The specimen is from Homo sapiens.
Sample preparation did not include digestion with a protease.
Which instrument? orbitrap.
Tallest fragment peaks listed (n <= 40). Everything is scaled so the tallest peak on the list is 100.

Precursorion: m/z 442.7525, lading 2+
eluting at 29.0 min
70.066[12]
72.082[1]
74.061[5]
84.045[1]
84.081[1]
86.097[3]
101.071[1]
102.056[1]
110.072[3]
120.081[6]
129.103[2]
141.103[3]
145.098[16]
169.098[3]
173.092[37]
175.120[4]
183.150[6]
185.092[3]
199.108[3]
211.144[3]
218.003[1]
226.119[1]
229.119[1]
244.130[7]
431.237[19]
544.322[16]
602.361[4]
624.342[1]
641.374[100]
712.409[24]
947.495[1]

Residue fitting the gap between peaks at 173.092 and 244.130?
Observed 71.038, residue mass 71.037, matched to alanine (A).

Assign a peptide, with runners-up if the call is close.
TAAPLGQAR 99%

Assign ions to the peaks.
641.374 → y6
173.092 → b2
712.409 → y7
431.237 → y4
145.098 → a2
544.322 → y5
70.066 → imm(P)
244.130 → b3
183.150 → int. PL-CO
74.061 → a1
175.120 → y1
169.098 → int. AP
211.144 → int. PL
86.097 → imm(L/I)
141.103 → int. AP-CO
101.071 → imm(Q)
226.119 → b3-H2O
84.045 → imm(Q-NH3)
624.342 → y6-NH3

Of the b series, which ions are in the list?
b2 and b3.